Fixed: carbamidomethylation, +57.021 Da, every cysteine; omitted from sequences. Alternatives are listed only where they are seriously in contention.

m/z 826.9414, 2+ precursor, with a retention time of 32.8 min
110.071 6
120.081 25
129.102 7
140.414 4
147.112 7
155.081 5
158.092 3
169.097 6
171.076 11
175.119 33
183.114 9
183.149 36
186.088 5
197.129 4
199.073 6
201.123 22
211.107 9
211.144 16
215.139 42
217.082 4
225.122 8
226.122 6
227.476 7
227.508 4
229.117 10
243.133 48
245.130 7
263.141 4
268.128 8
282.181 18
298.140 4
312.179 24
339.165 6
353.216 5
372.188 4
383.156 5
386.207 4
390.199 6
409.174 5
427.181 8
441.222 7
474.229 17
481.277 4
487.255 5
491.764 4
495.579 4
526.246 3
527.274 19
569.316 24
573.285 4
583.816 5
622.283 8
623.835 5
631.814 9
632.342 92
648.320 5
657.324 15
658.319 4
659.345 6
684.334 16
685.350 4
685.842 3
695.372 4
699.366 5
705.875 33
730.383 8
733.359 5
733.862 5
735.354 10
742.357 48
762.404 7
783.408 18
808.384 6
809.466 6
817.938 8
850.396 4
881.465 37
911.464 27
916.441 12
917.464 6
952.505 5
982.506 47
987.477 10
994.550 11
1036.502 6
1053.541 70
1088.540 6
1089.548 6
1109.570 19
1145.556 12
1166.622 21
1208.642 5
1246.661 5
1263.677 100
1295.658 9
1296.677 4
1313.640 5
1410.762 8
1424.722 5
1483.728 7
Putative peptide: ELFPIAAQVDKEHR 99%
Modified residues: none
Chemical formula: C74H117N21O22
Calculated mass: 1651.8682 Da
Cleavages seen: 12 of 13
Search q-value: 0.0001
Source protein: Short-chain specific acyl-CoA dehydrogenase, mitochondrial (ACADS, Q3ZBF6)
Protein positions: 52-65
Taxon: Bos taurus
Neutral mass: 1651.868 Da
Fragment annotation:
- y11, 1263.68
- y11(2+), 632.34
- y9, 1053.54
- b2, 243.13
- y8, 982.51
- a2, 215.14
- int(PI-CO), 183.15
- y12(2+), 705.88
- y1, 175.12
- y7, 911.46
- immonium F, 120.08
- y2, 312.18
- y4, 569.32
- y10, 1166.62
- y9(2+), 527.27
- int(PIA), 282.18
- y6, 783.41
- y5, 684.33
- int(PI), 211.14
- p-H2O(2+), 817.94
- b2-H2O, 225.12
- y12, 1410.76
- y3, 441.22
- int(FP), 245.13
- b3, 390.20
- immonium H, 110.07
- y9-NH3, 1036.50
- y10(2+), 583.82
- int(PIAA), 353.22
- b4, 487.26
- y11-NH3(2+), 623.84
- y11-NH3, 1246.66
- b9-NH3, 952.51
- int(PIAAQ), 481.28
- b3-H2O, 372.19
- y1-NH3, 158.09

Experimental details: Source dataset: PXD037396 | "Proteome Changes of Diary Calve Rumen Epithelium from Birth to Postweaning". Material from Bos taurus was analysed. Sample conditions: strain: Holstein; material: rumen epithelium. Digestion: trypsin. MS2 spectra: HCD, acquired on Q Exactive HF.